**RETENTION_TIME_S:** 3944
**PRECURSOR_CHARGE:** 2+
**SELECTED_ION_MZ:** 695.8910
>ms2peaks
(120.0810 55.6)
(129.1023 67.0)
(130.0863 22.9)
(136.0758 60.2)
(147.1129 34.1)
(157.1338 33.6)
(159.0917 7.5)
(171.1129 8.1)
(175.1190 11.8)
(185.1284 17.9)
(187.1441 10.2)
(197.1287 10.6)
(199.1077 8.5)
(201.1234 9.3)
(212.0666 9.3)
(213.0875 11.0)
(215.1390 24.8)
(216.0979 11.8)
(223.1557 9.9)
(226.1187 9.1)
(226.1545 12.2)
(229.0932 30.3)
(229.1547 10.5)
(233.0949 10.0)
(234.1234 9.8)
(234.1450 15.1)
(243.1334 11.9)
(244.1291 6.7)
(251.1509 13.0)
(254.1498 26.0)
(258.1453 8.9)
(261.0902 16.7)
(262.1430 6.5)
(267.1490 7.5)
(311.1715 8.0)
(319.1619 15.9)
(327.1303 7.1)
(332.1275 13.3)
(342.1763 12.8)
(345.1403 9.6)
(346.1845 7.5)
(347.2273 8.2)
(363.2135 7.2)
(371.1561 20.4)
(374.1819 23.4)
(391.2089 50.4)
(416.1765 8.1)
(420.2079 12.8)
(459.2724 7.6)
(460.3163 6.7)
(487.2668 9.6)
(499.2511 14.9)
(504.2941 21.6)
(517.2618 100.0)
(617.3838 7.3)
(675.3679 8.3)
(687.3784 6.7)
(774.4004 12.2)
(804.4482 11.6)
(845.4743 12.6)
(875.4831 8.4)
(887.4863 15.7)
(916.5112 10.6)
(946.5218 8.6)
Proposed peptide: [Delta:H(2)C(2)]-LNHLLSAVPTGDK
Reliability: 90%
Modified residues: an acetaldehyde adduct on the N-terminus; Calculated monoisotopic mass: 1389.7616 Da; Precursor mass error: +4.2 ppm; Explained intensity: 46%; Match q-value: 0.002; Protein: Major outer sheath protein (TDE_0405, F7IWF6); Taxon: Treponema denticola; Neutral mass: 1389.767 Da
Ions assigned: y(1)-H2O = 129.1023; y(1)-NH3 = 130.0863; y(1) = 147.1129; a(2) = 226.1545; y(2)-H2O = 244.1291; b(2) = 254.1498; internal SAV = 258.1453; y(2) = 262.1430; y(3) = 319.1619; a(3) = 363.2135; internal PTGD = 371.1561; b(3)-NH3 = 374.1819; b(3) = 391.2089; y(4) = 420.2079; b(4)-NH3 = 487.2668; y(5)-H2O = 499.2511; b(4) = 504.2941; y(5) = 517.2618; b(5) = 617.3838; y(8) = 774.4004; y(9) = 887.4863

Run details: Organism(s): Treponema denticola ATCC 35405. SDS-PAGE for 6 min, in-gel trypsin digestion, Orbitrap (Q Exactive) LC-MS/MS, label-free quantification with MaxQuant. Recorded for this sample: strain: ATCC 35405. The digestion used trypsin. Run on Q Exactive.